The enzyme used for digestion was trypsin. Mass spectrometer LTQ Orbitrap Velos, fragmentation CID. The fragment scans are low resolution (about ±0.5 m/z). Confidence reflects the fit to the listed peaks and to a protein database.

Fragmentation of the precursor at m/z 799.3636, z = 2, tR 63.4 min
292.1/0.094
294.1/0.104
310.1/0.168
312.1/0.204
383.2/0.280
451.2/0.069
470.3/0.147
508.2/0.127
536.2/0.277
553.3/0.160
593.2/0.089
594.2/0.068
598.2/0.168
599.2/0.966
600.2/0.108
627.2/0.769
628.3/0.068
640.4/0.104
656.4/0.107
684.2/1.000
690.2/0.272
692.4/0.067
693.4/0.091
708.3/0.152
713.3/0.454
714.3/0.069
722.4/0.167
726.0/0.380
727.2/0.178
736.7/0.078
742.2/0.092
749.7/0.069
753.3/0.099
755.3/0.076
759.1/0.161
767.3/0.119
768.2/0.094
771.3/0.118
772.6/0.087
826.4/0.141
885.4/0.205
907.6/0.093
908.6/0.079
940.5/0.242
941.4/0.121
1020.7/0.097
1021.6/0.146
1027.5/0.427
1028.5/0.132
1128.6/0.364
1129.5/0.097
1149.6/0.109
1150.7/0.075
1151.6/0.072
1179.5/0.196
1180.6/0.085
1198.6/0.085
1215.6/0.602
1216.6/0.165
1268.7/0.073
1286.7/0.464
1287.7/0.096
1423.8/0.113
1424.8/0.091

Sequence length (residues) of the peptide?
The peptide is 14 residues long.

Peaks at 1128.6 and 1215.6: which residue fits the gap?
Peak-to-peak difference 87.0; matches serine (S), residue mass 87.0.

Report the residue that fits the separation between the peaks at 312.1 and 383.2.
Measured gap 71.1 versus residue mass 71.0: a match to alanine (A).

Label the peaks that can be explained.
294.1 [b3-H2O] | 312.1 [b3] | 383.2 [b4] | 451.2 [y3] | 470.3 [b5] | 553.3 [b6-H2O] | 598.2 [y4] | 640.4 [b7-H2O] | 693.4 [y12++] | 713.3 [y5] | 714.3 [y5 13C] | 742.2 [y13++] | 755.3 [b8-NH3] | 826.4 [y6] | 885.4 [b9] | 940.5 [y7] | 941.4 [y7 13C] | 1027.5 [y8] | 1028.5 [y8 13C] | 1128.6 [y9] | 1215.6 [y10] | 1216.6 [y10 13C] | 1268.7 [y11-H2O] | 1286.7 [y11] | 1287.7 [y11 13C]

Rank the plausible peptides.
DPVASTSNLDM[Oxidation]EFR [99%]